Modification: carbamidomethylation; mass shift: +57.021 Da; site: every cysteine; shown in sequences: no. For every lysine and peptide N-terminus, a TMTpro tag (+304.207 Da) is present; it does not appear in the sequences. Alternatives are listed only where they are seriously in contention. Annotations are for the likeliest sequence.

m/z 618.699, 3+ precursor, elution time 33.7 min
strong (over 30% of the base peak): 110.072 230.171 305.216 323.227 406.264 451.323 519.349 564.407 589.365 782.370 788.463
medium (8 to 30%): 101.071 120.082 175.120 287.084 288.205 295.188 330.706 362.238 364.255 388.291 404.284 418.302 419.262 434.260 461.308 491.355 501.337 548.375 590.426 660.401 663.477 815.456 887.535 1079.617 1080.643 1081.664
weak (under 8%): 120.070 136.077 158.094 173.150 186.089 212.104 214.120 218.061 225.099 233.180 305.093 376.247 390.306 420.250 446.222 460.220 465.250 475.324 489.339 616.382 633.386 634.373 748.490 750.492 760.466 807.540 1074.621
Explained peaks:
imm. Q: 101.071
int. CGS-H2O: 287.084
int. CGS: 305.093
tag ion: 305.216
b1: 404.284
y1: 451.323
b2: 461.308
y2: 564.407
b3: 589.365
b4: 660.401
y3: 663.477
a5: 760.466
b5: 788.463
y5: 807.540
b6: 887.535
Proposed sequence: VGQAQVCGSVLK
Probability: 99%
Close rivals: nothing close
Chemical formula: C68[13C]14H142N18[15N]4O23S | Share of listed intensity explained: 33% | Bonds covered: 10 of 11 | From protein: Syntaphilin (Snph, Q80U23) | Location: 332-343 | Protein's organism: Mus musculus | Stretches of unproven order: G8-S9

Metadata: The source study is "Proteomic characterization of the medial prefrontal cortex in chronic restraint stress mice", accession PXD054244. The sample was prepared from Mus musculus. The sample: material: medial prefrontal cortex. For digestion, trypsin was used. Data were collected on Orbitrap Fusion Lumos.